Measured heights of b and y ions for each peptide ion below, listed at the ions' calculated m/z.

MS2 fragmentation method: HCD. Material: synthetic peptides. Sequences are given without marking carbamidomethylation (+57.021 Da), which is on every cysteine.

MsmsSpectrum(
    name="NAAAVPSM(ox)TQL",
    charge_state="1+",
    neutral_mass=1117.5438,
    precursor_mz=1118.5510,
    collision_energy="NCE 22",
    masses=np.array([328.162, 427.230, 524.283, 692.328, 758.350, 791.397, 859.398, 862.434, 933.471, 987.456, 1004.508]),
    heights=np.array([35, 43, 8, 1000, 25, 78, 27, 35, 30, 43, 11]),
    ann=["b4", "b5", "b6", "y6", "b8", "y7", "b9", "y8", "y9", "b10", "y10"]
)

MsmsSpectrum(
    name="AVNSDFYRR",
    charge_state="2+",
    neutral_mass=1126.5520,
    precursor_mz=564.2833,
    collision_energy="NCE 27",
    masses=np.array([171.113, 175.119, 285.156, 321.180, 479.230, 487.215, 528.765, 641.352, 953.448, 957.454]),
    heights=np.array([228, 408, 183, 1000, 292, 177, 179, 427, 256, 167]),
    ann=["b2", "y1", "b3", "y4^2+", "y7^2+", "b5", "y8^2+", "y4", "b8", "y7"]
)

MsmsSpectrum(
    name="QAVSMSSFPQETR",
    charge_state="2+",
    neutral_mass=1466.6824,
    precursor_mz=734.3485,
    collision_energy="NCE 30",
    masses=np.array([175.119, 200.103, 276.167, 299.171, 630.321, 777.389, 864.421, 951.453, 1082.494, 1169.526, 1268.594]),
    heights=np.array([100, 313, 147, 405, 954, 350, 469, 885, 335, 1000, 403]),
    ann=["y1", "b2", "y2", "b3", "y5", "y6", "y7", "y8", "y9", "y10", "y11"]
)

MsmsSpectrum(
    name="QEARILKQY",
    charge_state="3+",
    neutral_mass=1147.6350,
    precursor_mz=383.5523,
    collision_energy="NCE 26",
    masses=np.array([182.081, 258.108, 276.163, 310.140, 410.756, 420.259, 438.235, 446.274, 484.288, 510.795, 551.319, 664.403, 711.415, 839.510]),
    heights=np.array([694, 40, 27, 394, 518, 348, 681, 1000, 662, 488, 286, 91, 303, 107]),
    ann=["y1", "b2", "y4^2+", "y2", "y6^2+", "b7^2+", "y3", "y7^2+", "b8^2+", "y8^2+", "y4", "y5", "b6", "b7"]
)

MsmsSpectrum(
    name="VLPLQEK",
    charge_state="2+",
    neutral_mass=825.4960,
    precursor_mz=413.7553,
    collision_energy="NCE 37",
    masses=np.array([147.113, 213.160, 259.153, 276.155, 307.679, 404.214, 517.298, 614.351, 727.435]),
    heights=np.array([268, 287, 18, 352, 480, 416, 896, 1000, 28]),
    ann=["y1", "b2", "y4^2+", "y2", "y5^2+", "y3", "y4", "y5", "y6"]
)

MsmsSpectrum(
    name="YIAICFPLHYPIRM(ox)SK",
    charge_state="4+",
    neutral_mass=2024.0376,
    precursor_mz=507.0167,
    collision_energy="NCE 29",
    masses=np.array([147.113, 234.145, 277.155, 348.192, 374.213, 381.180, 419.897, 455.744, 461.276, 468.920, 522.264, 524.274, 537.281, 559.958, 580.816, 583.637, 621.332, 629.342, 702.876, 747.418, 782.892, 839.434, 874.952, 910.482, 1047.540, 1160.625, 1257.677]),
    heights=np.array([16, 6, 156, 44, 16, 6, 26, 31, 9, 11, 198, 85, 13, 121, 33, 156, 27, 573, 407, 117, 1000, 86, 46, 50, 19, 7, 19]),
    ann=["y1", "y2", "b2", "b3", "y6^2+", "y3", "y10^3+", "y7^2+", "b4", "y11^3+", "y12^3+", "y8^2+", "y4", "y13^3+", "y9^2+", "y14^3+", "y15^3+", "y10^2+", "y11^2+", "y6", "y12^2+", "y13^2+", "y14^2+", "y7", "y8", "y9", "y10"]
)

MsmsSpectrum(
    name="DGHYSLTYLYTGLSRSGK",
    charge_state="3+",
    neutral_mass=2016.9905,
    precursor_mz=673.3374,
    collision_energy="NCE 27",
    masses=np.array([147.113, 204.134, 291.166, 310.115, 324.195, 352.706, 403.230, 447.267, 469.206, 473.178, 484.762, 525.748, 534.299, 541.304, 560.210, 607.280, 622.835, 647.383, 657.804, 704.405, 729.901, 773.417, 774.342, 805.453, 854.949, 864.423, 923.478, 936.450, 937.405, 968.516, 1050.489, 1081.600, 1213.552, 1244.663, 1371.622]),
    heights=np.array([44, 20, 45, 353, 21, 97, 362, 41, 117, 111, 310, 153, 220, 120, 48, 55, 40, 151, 83, 855, 71, 297, 242, 1000, 424, 26, 20, 41, 474, 625, 517, 109, 71, 25, 18]),
    ann=["y1", "y2", "y3", "b3", "y6^2+", "y7^2+", "y8^2+", "y4", "b8^2+", "b4", "y9^2+", "b9^2+", "y5", "y10^2+", "b5", "b10^2+", "y11^2+", "y6", "b11^2+", "y7", "y13^2+", "y14^2+", "b7", "y8", "y15^2+", "b15^2+", "y16^2+", "b17^2+", "b8", "y9", "b9", "y10", "b10", "y11", "b12"]
)

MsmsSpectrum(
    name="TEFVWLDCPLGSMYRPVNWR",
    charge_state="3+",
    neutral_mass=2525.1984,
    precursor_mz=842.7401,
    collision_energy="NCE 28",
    masses=np.array([175.119, 231.098, 378.166, 477.234, 633.314, 663.314, 738.382, 776.398, 818.398, 875.911, 932.453, 1025.493, 1026.490, 1075.027]),
    heights=np.array([18, 476, 545, 166, 21, 54, 101, 33, 253, 354, 327, 475, 1000, 92]),
    ann=["y1", "b2", "b3", "b4", "y10^2+", "b5", "y12^2+", "b6", "y13^2+", "y14^2+", "y15^2+", "y16^2+", "b17^2+", "y17^2+"]
)

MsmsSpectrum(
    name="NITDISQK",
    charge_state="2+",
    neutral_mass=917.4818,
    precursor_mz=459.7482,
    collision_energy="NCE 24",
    masses=np.array([147.113, 228.134, 275.171, 329.182, 346.185, 362.203, 402.727, 444.209, 475.287, 557.293, 590.314, 644.325, 691.362, 772.384, 804.446]),
    heights=np.array([17, 213, 16, 21, 11, 75, 21, 11, 71, 3, 101, 1, 1000, 1, 18]),
    ann=["y1", "b2", "y2", "b3", "y6^2+", "y3", "y7^2+", "b4", "y4", "b5", "y5", "b6", "y6", "b7", "y7"]
)